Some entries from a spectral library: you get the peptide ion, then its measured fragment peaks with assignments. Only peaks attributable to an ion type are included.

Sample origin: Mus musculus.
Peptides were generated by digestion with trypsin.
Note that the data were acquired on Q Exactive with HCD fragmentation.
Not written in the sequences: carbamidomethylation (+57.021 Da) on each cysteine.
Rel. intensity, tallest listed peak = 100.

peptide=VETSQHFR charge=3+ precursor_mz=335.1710
674.337 -> I=11 (y5)
587.306 -> I=7 (y4)
570.280 -> I=4 (y4-NH3)
459.247 -> I=20 (y3)
444.214 -> I=8 (y7-H2O 2+ isotope)
443.713 -> I=8 (y7-H2O 2+)
388.197 -> I=7 (y6 2+)
337.673 -> I=7 (y5 2+)
322.188 -> I=18 (y2)
285.644 -> I=6 (y4-NH3 2+)
230.127 -> I=6 (y3 2+)
229.119 -> I=5 (b2)
201.124 -> I=13 (a2)
189.088 -> I=8 (internal TS)
175.119 -> I=17 (y1)
161.092 -> I=5 (internal TS-CO)
120.081 -> I=13 (F immonium)
110.072 -> I=18 (H immonium)
102.056 -> I=12 (E immonium)
101.072 -> I=9 (Q immonium)
84.045 -> I=13 (E-H2O immonium)
74.061 -> I=12 (T immonium)
72.082 -> I=100 (V immonium)
Match probability: 99%

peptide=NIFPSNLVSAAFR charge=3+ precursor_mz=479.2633
964.520 -> I=5 (y9)
786.411 -> I=6 (b7)
655.320 -> I=3 (b6-H2O)
650.362 -> I=25 (y6)
559.285 -> I=5 (b5)
551.294 -> I=100 (y5)
464.262 -> I=14 (y4)
446.205 -> I=4 (internal FPSN)
412.218 -> I=4 (internal PSNL)
393.225 -> I=16 (y3)
375.200 -> I=9 (b3)
305.161 -> I=12 (y2-NH3)
299.135 -> I=15 (internal PSN)
281.126 -> I=6 (internal PSN-H2O)
228.135 -> I=13 (b2)
200.140 -> I=42 (a2)
187.108 -> I=3 (internal VS)
175.119 -> I=20 (y1)
159.113 -> I=25 (internal VS-CO)
159.077 -> I=3 (internal SA)
158.093 -> I=6 (y1-NH3)
131.082 -> I=9 (internal SA-CO)
120.081 -> I=30 (F immonium)
Match probability: 99%

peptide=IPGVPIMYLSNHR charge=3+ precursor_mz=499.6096
1130.572 -> I=25 (y9)
920.443 -> I=60 (y7)
789.401 -> I=64 (y6)
626.335 -> I=42 (y5)
565.793 -> I=33 (y9 2+)
513.253 -> I=100 (y4)
464.287 -> I=25 (b5)
254.150 -> I=34 (internal PGV)
211.145 -> I=41 (b2)
183.150 -> I=55 (a2)
175.119 -> I=67 (y1)
136.076 -> I=80 (Y immonium)
104.053 -> I=25 (M immonium)
Match probability: 99%